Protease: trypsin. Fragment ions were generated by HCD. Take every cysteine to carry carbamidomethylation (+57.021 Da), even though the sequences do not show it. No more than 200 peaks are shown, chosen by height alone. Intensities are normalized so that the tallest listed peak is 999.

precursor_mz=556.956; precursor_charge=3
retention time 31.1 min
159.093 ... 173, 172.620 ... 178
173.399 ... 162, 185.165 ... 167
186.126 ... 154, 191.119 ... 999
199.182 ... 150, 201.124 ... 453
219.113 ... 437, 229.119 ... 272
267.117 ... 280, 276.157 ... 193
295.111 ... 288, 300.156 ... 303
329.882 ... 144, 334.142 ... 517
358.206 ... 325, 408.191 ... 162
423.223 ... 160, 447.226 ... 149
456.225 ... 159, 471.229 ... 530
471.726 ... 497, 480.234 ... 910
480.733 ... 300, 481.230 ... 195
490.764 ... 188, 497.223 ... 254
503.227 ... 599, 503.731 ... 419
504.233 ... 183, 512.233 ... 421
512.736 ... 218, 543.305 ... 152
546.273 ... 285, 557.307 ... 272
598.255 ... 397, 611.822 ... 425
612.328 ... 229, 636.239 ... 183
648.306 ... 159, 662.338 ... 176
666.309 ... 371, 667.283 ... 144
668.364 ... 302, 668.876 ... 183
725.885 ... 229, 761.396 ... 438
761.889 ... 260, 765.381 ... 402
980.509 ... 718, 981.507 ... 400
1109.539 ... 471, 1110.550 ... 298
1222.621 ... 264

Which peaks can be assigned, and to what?
191.119	a2
201.124	internal DL-CO
219.113	b2
229.119	internal DL
276.157	y2
300.156	internal ADL
334.142	b3
423.223	y3
447.226	b4
490.764	y8(2+)
546.273	y9-H2O(2+)
611.822	y10(2+)
612.328	y10(2+) M+1
648.306	y5-H2O
666.309	y5
668.364	y11(2+)
725.885	y12(2+)
761.396	y13(2+)
765.381	y6
980.509	y8
981.507	y8 M+1
1109.539	y9
1110.550	y9 M+1
1222.621	y10

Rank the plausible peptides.
FADLLESKVNEFEK (0.99)

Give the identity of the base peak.
You are looking at a2 at m/z 191.119, which corresponds to the first 2 residues (FA), charge 1+, minus CO.